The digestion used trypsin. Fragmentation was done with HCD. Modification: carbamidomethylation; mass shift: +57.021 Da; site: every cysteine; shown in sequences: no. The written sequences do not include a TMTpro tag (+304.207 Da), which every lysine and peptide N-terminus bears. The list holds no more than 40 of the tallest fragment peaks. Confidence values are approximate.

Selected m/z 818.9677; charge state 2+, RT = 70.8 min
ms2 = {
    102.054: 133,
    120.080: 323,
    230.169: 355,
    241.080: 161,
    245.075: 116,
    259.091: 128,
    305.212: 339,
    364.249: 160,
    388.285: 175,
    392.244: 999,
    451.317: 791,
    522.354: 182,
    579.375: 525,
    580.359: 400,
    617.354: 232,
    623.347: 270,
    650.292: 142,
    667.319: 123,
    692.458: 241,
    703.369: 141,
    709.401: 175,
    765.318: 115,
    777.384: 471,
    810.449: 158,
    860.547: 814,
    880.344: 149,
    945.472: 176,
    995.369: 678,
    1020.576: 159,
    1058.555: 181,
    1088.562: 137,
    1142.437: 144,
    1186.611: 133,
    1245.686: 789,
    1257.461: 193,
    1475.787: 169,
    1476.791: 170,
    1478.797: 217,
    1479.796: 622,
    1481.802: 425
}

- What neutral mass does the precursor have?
  With 1.00728 as the proton mass, (m/z − 1.00728) × 2 = 1635.921 Da.

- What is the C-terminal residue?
  Lysine (K)

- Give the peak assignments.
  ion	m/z
intact tag	305.212
a1+	364.249
b1+	392.244
y1+	451.317
y2+	522.354
y3+	579.375
b4+	617.354
y10++	623.347
y4+	692.458
b5+	777.384
precursor-NH3++	810.449
y6+	860.547
b7+	945.472
y7+	1020.576
b8+	1058.555
b10+	1186.611
y10+	1245.686

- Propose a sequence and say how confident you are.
  SPGACPALGAK (0.99)

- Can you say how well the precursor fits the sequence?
  m/z calculated: 818.9705. Resulting error: -3.4 ppm.

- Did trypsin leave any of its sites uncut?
  Missed cleavages: none.